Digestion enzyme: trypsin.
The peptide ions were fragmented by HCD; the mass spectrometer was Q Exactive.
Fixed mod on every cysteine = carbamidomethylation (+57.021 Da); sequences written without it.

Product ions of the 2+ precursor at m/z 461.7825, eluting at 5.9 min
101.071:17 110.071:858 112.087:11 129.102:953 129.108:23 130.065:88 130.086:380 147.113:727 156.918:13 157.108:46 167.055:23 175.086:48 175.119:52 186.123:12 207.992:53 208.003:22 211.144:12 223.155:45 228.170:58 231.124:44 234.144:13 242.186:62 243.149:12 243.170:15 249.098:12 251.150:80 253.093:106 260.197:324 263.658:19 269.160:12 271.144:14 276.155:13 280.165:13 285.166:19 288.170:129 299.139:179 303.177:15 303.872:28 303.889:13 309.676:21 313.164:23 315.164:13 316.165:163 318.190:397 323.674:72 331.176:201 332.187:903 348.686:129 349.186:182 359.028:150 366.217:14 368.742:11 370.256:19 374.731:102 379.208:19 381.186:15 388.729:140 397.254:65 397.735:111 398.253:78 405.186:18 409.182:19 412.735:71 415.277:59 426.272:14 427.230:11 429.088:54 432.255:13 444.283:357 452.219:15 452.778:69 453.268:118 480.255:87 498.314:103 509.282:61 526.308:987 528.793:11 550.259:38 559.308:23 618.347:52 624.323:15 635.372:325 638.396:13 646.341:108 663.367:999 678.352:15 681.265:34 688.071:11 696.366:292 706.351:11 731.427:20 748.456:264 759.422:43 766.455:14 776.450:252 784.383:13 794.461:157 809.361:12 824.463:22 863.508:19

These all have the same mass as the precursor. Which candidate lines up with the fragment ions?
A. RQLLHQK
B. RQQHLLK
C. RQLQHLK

It's C: RQLQHLK. For the b and y ions, the match counts are 7 for A, 9 for B and 13 for C.

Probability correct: 99%
Fragment matches:
y1+: 147.113
y2+: 260.197
y3+: 397.254
y5+: 638.396
y6+: 766.455
b2+: 285.166
b3+: 398.253
b4+: 526.308
b4++: 263.658
b5+: 663.367
b5++: 332.187
b6+: 776.450
b6++: 388.729
y1-H2O+: 129.102
y1-NH3+: 130.086
y2-H2O+: 242.186
y2-NH3+: 243.170
b4-NH3+: 509.282
b5-NH3+: 646.341
b5-NH3++: 323.674
b6-NH3+: 759.422
a3+: 370.256
a4+: 498.314
a5+: 635.372
a6+: 748.456
prec-H2O++: 452.778
prec-NH3++: 453.268
internal HL-CO: 223.155
internal HL: 251.150
internal LQH: 379.208
imm. Q: 101.071
imm. H: 110.071
imm. R-NH3: 112.087